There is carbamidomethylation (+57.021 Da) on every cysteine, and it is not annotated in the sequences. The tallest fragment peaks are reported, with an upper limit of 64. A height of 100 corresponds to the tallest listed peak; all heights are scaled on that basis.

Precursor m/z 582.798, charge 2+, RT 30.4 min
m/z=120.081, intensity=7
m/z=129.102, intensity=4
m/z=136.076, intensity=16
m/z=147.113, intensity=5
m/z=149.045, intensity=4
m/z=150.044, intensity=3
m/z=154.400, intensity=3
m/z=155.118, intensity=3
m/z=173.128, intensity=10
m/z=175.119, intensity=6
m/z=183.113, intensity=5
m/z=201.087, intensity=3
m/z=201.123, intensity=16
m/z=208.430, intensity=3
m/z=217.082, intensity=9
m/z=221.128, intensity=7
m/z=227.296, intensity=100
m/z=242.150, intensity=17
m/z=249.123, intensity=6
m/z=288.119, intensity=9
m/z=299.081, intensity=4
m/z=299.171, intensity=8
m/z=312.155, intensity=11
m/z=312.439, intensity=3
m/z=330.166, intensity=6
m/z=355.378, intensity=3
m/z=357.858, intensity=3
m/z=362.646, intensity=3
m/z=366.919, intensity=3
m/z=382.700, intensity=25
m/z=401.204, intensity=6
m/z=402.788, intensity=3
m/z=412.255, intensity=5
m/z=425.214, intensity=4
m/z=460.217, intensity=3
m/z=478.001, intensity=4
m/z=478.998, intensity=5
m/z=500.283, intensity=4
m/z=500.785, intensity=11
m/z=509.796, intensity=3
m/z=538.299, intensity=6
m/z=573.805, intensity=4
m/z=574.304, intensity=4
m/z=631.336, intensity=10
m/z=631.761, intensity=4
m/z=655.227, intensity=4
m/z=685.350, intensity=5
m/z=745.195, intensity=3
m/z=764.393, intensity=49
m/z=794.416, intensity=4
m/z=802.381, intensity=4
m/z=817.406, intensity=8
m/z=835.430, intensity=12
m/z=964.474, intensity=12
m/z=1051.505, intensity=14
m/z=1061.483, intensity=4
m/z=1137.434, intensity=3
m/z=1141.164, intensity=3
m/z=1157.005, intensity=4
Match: LSEAPELYSR
ID confidence: 99%
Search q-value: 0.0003 | Species: Homo sapiens | Neutral mass: 1163.581 Da | Termini: one end was not made by the enzyme
Peak identities: y1 (175.119) | y3 (425.214) | y4 (538.299) | y6 (764.393) | y6^2 (382.700) | y7 (835.430) | y8 (964.474) | y9 (1051.505) | b2 (201.123) | b3 (330.166) | b4 (401.204) | b2-H2O (183.113) | b3-H2O (312.155) | a2 (173.128) | int(EA) (201.087) | int(SE) (217.082) | int(SEA) (288.119) | imm(Y) (136.076)

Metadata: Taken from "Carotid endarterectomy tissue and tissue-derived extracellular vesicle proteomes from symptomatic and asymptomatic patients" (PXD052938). The sample was obtained from Homo sapiens. Enzyme: trypsin. Instrument: Orbitrap Exploris 480; fragmentation: HCD.